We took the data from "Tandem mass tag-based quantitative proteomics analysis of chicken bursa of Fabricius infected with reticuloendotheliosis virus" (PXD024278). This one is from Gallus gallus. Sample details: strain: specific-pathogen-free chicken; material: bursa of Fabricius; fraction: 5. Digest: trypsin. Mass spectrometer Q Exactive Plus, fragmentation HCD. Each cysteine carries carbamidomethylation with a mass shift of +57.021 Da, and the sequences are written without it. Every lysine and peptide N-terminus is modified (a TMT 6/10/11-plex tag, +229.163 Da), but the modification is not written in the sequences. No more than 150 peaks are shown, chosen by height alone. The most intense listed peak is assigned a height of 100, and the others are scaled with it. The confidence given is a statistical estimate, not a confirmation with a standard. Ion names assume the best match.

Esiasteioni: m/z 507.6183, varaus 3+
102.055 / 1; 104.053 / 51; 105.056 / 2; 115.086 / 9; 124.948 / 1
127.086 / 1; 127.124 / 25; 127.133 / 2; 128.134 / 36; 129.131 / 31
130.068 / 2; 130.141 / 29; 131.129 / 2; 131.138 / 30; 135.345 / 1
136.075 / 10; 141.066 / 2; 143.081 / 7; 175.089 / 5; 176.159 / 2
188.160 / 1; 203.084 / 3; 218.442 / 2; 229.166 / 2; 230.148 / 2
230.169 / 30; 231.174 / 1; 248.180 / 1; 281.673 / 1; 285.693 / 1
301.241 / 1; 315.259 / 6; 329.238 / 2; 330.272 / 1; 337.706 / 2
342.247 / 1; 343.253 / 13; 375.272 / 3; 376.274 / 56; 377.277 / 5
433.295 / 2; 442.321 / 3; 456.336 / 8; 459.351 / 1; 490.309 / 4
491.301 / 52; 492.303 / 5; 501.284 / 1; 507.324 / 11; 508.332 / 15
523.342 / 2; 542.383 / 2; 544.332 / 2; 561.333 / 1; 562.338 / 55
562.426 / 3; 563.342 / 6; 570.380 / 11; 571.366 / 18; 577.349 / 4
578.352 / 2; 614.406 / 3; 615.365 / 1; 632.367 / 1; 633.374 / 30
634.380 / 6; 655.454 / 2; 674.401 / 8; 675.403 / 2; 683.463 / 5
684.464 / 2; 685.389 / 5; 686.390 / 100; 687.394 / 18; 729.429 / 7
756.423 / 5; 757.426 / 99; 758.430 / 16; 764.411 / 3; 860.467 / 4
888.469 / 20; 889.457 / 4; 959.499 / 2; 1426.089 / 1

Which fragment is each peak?
376.274 -> y1+ +K; 491.301 -> y2+ +D; 562.338 -> y3+ +A; 281.673 -> y3++; 633.374 -> y4+ +A; 764.411 -> y5+ +M; 343.253 -> b1+ +L; 456.336 -> b2+ +L; 571.366 -> b3+ +D; 686.390 -> b4+ +D; 757.426 -> b5+ +A; 888.469 -> b6+ +M; 959.499 -> b7+ +A; 544.332 -> y3-H2O+; 615.365 -> y4-H2O+; 315.259 -> a1+; 729.429 -> a5+; 860.467 -> a6+; 115.086 -> int(AA-CO); 143.081 -> int(AA); 175.089 -> int(AM-CO); 203.084 -> int(AM); 104.053 -> immonium M; 230.169 -> tag ion; 127.124 -> tag reporter; 127.133 -> tag reporter; 128.134 -> tag reporter; 129.131 -> tag reporter; 130.141 -> tag reporter; 131.138 -> tag reporter; 105.056 -> immonium M 13C; 231.174 -> tag ion 13C; 377.277 -> y1+ 13C; 492.303 -> y2+ 13C; 563.342 -> y3+ 13C; 634.380 -> y4+ 13C; 687.394 -> b4+ 13C; 758.430 -> b5+ 13C

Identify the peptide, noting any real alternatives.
{"LLDDAMAADK": "firm"}

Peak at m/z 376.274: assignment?
The signal at m/z 376.274 is annotated y1+: the last residue (K), charge 1+.

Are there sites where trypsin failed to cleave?
No.

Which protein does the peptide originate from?
Glyoxalase domain-containing protein 4 (GLOD4, A0A8V1AKQ0), residues 286 to 295.

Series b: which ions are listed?
b1, b2, b3, b4, b5, b6 and b7.